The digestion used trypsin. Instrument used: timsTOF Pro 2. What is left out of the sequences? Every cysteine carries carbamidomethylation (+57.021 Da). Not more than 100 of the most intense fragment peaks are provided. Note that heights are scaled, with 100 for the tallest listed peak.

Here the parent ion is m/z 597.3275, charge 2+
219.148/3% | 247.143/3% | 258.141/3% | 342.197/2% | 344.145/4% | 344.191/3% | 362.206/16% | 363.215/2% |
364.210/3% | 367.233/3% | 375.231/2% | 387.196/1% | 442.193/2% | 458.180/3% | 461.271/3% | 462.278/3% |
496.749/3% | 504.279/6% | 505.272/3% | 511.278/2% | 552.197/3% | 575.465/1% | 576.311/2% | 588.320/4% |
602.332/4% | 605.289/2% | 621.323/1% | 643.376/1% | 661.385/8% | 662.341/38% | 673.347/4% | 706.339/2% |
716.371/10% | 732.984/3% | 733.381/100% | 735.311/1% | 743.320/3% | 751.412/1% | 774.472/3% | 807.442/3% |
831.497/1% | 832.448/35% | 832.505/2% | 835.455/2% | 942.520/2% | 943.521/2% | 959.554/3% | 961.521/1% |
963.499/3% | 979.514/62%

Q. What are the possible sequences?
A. TIFVASAETVR (prob. 99%)

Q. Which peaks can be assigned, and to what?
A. 375.231 (y3) | 504.279 (y4) | 662.341 (y6) | 733.381 (y7) | 832.448 (y8) | 979.514 (y9) | 362.206 (b3) | 461.271 (b4) | 344.191 (b3-H2O) | 588.320 (prec-H2O++) | 219.148 (FV-CO internal) | 247.143 (FV internal) | 258.141 (VAS internal)

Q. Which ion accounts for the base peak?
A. m/z 733.381 corresponds to y7, i.e. the last 7 residues (ASAETVR), charge 1+.

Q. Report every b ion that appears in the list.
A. b3 and b4.